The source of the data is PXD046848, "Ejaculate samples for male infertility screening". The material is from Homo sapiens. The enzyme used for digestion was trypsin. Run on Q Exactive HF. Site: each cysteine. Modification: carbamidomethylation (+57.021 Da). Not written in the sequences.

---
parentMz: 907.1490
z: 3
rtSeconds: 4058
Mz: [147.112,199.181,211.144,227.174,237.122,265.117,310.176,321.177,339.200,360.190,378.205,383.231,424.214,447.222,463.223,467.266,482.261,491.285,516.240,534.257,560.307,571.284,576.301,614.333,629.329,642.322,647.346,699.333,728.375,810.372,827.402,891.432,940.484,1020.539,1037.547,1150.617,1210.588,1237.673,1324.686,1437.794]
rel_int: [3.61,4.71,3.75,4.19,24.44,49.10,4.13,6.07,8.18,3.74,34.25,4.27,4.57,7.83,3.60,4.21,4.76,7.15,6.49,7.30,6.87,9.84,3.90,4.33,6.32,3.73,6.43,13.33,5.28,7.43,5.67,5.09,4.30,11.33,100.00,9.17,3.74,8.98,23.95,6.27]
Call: YGIEILPLPVM(ox)GGQSQSSDVVIVSSK
Assignment confidence: 0.60
Peak annotations: 147.112 (y1), 321.177 (y3), 463.223 (b4), 467.266 (y9++), 576.301 (b5), 1020.539 (y10)